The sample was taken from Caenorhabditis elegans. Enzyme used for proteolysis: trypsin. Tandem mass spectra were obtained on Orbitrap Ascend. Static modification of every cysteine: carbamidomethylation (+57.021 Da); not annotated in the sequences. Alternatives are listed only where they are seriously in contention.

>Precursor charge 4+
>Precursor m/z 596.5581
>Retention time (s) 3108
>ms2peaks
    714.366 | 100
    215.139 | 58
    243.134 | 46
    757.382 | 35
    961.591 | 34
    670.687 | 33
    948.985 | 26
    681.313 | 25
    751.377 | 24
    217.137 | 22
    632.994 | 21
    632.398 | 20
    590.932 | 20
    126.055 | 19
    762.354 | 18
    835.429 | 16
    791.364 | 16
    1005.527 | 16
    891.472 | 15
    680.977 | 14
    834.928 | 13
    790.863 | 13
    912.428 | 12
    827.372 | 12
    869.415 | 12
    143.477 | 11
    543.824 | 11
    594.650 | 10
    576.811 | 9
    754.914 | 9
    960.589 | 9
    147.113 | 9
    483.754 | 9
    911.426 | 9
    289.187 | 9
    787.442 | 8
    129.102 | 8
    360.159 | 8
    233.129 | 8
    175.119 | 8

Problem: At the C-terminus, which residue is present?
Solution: It is lysine (K).

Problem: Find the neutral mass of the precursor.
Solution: Neutral mass: 2382.203 Da; formula: (m/z − 1.00728) × 4.

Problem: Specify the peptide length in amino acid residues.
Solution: Residue count: 20.

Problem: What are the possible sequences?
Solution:
1) IEMLDLCLKDHEVNIRDAAK - secure

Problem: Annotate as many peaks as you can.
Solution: 129.102 (y1-H2O) | 147.113 (y1) | 215.139 (a2) | 243.134 (b2) | 289.187 (y3) | 360.159 (int MLD) | 576.811 (y10^2) | 594.650 (y15^3) | 632.994 (y16^3) | 670.687 (y17^3) | 714.366 (y18^3) | 754.914 (y13^2) | 757.382 (y19^3) | 787.442 (y7) | 834.928 (y14^2) | 835.429 (y14^2+i) | 891.472 (y15^2) | 948.985 (y16^2) | 1005.527 (y17^2)

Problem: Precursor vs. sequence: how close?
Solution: We calculate m/z 596.5582, so the error is -0.1 ppm.

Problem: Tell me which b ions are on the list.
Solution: b2.